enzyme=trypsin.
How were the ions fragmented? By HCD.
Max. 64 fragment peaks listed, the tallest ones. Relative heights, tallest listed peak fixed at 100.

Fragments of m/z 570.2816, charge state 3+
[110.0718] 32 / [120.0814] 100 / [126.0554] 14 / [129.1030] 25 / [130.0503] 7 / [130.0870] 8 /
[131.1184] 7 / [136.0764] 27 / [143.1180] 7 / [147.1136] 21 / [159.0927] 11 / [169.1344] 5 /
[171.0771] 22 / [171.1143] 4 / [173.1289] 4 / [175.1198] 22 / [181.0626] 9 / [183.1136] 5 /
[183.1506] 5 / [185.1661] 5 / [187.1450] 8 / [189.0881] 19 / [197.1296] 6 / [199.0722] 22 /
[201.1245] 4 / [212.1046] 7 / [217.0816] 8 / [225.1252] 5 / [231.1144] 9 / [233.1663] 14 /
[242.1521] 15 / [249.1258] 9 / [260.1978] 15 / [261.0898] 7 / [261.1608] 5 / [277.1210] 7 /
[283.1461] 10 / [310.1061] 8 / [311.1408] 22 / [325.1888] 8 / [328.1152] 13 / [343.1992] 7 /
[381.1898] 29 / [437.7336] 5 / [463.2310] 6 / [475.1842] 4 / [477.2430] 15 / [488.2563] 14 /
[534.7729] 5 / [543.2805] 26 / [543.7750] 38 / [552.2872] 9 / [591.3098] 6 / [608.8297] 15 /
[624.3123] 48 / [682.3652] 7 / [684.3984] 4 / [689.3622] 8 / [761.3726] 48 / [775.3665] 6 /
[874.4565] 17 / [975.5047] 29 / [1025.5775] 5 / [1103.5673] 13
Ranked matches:
  ESEFLQTLHFNSTR - 0.99
Modified residues: none; Chemical formula: C75H113N21O25; Explained intensity: 64%; Cleavages seen: 10 of 13; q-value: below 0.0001; Order not fixed by the main ion series: E1-S2, N11-T13
Peak annotations: {"imm. F": 120.0814, "y5": 624.3123, "y6": 761.3726, "y9-NH3^2": 543.7750, "imm. H": 110.0718, "y8": 975.5047, "y6^2": 381.1898, "y9-H2O^2": 543.2805, "b2-H2O": 199.0722, "y1": 175.1198, "a2": 189.0881, "y7": 874.4565, "internal-LQ": 242.1521, "y10^2": 608.8297, "y4": 477.2430, "y8^2": 488.2563, "internal-FL-CO": 233.1663, "b3-H2O": 328.1152, "y9": 1103.5673, "y9^2": 552.2872, "internal-EF-CO": 249.1258, "b2": 217.0816, "internal-LQT-H2O": 325.1888, "y11^2": 682.3652, "internal-EF": 277.1210, "internal-LQT": 343.1992, "y7^2": 437.7336, "internal-FL": 261.1608, "b4-H2O": 475.1842}